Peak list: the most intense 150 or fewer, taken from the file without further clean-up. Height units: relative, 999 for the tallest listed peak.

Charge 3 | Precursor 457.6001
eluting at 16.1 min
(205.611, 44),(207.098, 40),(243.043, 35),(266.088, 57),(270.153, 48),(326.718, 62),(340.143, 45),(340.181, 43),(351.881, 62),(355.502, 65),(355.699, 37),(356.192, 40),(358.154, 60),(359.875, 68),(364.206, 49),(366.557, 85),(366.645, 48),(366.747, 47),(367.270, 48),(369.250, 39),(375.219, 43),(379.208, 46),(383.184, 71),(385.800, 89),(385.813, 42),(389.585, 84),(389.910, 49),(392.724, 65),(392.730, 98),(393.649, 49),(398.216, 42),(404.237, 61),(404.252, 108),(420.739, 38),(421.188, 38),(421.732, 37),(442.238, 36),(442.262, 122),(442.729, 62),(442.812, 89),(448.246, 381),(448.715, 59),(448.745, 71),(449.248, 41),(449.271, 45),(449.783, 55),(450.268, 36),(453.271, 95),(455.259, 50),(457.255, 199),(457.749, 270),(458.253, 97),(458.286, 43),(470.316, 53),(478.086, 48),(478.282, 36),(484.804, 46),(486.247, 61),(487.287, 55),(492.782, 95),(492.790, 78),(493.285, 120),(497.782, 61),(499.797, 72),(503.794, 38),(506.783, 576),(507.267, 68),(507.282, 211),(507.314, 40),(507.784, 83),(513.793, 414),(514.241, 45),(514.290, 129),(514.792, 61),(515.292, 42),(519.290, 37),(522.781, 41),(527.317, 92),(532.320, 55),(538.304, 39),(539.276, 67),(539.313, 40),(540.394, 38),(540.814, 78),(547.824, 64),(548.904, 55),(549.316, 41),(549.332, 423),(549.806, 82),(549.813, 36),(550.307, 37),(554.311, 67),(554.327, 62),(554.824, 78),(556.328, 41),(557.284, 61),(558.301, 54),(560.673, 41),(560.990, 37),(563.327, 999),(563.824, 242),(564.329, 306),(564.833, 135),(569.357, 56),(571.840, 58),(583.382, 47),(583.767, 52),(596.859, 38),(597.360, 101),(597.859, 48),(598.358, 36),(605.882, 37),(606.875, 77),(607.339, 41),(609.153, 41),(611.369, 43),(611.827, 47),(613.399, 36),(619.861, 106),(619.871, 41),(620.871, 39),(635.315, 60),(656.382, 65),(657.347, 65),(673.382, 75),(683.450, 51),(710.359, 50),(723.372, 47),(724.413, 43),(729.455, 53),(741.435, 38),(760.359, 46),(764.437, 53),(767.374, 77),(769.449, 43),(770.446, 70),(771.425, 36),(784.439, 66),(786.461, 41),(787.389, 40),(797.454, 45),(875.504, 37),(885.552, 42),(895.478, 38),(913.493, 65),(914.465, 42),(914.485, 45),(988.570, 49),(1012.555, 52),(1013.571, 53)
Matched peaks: 885.552 y8, 507.314 y9^2+ +K, 358.154 b3 +HGY, 486.247 b4 +K, 557.284 b5 +A, 784.439 b7 +VK, 392.724 b7^2+, 913.493 b8 +E, 1012.555 b9 +V, 506.783 b9^2+, 563.327 b10^2+ +L, 619.861 b11^2+ +L, 340.143 b3-H2O, 539.276 b5-H2O, 895.478 b8-H2O, 448.246 b8-H2O^2+, 497.782 b9-H2O^2+, 554.311 b10-H2O^2+, 458.253 a4, 448.745 b8-H2O^2+ iso1, 449.248 b8-H2O^2+ iso2, 507.282 b9^2+ iso1, 507.784 b9^2+ iso2, 563.824 b10^2+ iso1, 564.329 b10^2+ iso2, 564.833 b10^2+ iso3
First choice: HGYKAVKEVLLN - firm
Chemical formula: C63H103N17O17 | Monoisotopic mass: 1369.7718 Da | Mass error: +4.9 ppm | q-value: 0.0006 | Order not shown by the fragments: H1-Y3, V6-K7

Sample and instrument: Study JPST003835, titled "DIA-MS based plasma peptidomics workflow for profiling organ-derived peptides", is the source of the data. Sample species: Mus musculus. Sample details: material: liver; extract: endogenous peptide extract. Digestion enzyme: none used. The instrument was timsTOF HT.